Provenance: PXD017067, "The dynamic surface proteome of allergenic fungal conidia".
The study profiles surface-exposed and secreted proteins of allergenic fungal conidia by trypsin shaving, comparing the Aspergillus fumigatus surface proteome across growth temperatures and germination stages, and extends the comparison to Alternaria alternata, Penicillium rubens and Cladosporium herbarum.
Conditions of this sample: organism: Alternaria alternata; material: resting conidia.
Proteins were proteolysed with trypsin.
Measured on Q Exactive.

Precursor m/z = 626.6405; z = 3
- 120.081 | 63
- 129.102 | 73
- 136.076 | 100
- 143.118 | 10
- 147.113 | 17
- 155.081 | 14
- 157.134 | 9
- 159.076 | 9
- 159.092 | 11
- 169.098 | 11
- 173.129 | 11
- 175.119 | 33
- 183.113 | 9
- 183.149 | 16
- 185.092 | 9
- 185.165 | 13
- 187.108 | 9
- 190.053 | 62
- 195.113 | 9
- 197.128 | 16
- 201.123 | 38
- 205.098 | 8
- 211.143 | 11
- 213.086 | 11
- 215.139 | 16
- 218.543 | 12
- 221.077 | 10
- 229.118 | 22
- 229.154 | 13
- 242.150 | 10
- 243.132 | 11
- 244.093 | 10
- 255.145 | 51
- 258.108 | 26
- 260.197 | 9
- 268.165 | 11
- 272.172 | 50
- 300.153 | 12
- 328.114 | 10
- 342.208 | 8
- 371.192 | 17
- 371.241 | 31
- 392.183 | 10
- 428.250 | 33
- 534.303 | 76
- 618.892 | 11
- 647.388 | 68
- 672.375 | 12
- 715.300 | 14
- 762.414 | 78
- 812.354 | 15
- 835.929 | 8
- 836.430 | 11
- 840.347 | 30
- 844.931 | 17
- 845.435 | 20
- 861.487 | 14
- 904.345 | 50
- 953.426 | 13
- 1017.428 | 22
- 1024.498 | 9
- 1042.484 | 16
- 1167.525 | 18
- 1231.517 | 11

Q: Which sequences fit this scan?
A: [Acetyl]-M[Oxidation]ENERGELVDLYVPR (99%)

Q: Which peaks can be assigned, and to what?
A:
  136.08 immonium Y
  175.12 y1
  190.05 b1
  197.13 internal VP
  201.12 internal DL-28
  215.14 internal EL-28
  229.12 internal DL
  243.13 internal EL
  244.09 internal EN
  255.15 y2-17
  272.17 y2
  300.15 internal GEL
  371.24 y3
  392.18 internal DLY
  534.30 y4
  647.39 y5
  762.41 y6
  835.93 y14-18(2+)
  836.43 y14-18(2+) isotope
  840.35 b7-64
  844.93 y14(2+)
  845.44 y14(2+) isotope
  861.49 y7
  904.35 b7
  953.43 b8-64
  1017.43 b8
  1167.53 b10-64
  1231.52 b10